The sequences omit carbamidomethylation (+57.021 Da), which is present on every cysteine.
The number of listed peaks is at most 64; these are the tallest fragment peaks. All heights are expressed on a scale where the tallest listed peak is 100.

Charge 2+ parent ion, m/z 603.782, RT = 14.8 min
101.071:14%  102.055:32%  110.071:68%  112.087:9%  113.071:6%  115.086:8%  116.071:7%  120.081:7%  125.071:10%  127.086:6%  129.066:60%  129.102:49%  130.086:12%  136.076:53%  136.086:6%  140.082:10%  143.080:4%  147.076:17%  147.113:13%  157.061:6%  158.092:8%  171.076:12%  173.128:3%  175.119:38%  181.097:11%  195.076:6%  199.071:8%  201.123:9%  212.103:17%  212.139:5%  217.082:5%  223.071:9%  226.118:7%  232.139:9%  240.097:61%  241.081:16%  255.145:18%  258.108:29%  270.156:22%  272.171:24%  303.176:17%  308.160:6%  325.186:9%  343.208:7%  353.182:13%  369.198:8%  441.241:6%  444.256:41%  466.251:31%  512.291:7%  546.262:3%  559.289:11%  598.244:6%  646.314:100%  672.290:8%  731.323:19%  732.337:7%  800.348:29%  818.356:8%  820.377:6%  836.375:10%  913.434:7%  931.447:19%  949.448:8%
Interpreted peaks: nothing assigned
Best hit: no confident match

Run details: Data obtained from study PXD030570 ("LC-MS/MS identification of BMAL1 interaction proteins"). Sample origin: Homo sapiens. The proteins had been digested by trypsin. MS/MS on Q Exactive, fragmentation by HCD.